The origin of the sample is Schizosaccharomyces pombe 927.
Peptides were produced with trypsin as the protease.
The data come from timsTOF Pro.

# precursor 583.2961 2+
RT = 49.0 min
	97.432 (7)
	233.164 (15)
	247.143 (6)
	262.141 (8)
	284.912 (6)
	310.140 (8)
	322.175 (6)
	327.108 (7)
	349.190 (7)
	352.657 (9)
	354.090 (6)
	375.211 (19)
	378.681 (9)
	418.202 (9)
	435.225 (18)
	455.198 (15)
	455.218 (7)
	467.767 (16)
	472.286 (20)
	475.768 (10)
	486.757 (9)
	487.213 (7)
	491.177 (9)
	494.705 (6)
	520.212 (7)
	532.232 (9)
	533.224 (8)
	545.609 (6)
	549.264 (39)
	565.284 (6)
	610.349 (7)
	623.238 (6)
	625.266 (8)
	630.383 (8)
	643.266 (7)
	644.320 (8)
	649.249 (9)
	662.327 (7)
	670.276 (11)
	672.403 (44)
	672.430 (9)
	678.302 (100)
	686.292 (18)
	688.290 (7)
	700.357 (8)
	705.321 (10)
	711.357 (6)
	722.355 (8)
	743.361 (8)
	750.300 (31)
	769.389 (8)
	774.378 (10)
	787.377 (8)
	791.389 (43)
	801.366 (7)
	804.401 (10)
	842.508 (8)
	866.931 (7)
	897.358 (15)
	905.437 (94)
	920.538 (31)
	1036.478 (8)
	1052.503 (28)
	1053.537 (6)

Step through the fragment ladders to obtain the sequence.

Precursor m/z 583.2961, charge 2+, neutral mass 1164.578 Da.

The y series is read from the C-terminus and starts from water plus a proton (19.018):
y 435.225: +416.207 = residues left unassigned
y 549.264: +114.039 = N
y 678.302: +129.038 = E
y 791.389: +113.087 = L/I
y 905.437: +114.048 = N
y 1052.503: +147.066 = F
Step from the final y ion to the whole peptide (MH+): 113.08 = L/I

These singly charged ions give only part of the sequence: LFNLEN<gap 416.207>. L = Leu or Ile.

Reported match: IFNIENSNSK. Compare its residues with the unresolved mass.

Gap 416.207 -> SNSK (416.202)
The whole peptide comes to 1164.578 Da, against 1164.578 measured.

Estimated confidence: 99%
Fragment assignments: 678.302 -> y_6, 905.437 -> y_8, 791.389 -> y_7, 549.264 -> y_5, 1052.503 -> y_9, 435.225 -> y_4, 233.164 -> a_2, 774.378 -> y_7-NH3, 532.232 -> y_5-NH3, 801.366 -> b_7-NH3